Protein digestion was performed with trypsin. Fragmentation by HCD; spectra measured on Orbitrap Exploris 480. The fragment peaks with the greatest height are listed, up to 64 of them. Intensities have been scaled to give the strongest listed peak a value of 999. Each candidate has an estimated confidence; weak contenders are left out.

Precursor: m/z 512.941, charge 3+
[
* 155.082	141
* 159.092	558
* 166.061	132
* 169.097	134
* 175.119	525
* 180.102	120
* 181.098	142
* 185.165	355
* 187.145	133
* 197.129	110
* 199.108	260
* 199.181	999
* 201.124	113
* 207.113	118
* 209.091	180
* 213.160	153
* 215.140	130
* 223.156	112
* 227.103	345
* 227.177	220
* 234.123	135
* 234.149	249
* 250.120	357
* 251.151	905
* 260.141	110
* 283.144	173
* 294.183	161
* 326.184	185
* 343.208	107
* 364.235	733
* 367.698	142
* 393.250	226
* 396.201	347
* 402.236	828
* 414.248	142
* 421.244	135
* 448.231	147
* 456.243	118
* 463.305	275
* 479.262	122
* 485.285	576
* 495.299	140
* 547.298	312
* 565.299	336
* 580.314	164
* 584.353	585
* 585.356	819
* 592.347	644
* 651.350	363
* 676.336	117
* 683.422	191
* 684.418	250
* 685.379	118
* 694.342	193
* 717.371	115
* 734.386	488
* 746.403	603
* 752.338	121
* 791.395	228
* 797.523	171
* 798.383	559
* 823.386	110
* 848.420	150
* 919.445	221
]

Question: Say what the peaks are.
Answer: 402.236 (y4) | 565.299 (y5) | 694.342 (y6) | 791.395 (y7) | 396.201 (y7²⁺) | 848.420 (y8) | 251.151 (b2) | 364.235 (b3) | 463.305 (b4) | 592.347 (b5) | 676.336 (y6-H2O) | 223.156 (a2) | 479.262 (internal HIVE)

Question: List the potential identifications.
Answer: LHIVEPGPEYPASK (prob. 0.99)

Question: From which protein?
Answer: Beta-hexosaminidase (692647, Q3L6N4), residues 19 to 32; number of other genes with the same peptide: 2.

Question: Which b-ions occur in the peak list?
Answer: b2, b3, b4 and b5.

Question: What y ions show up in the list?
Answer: y4, y5, y6, y7 and y8.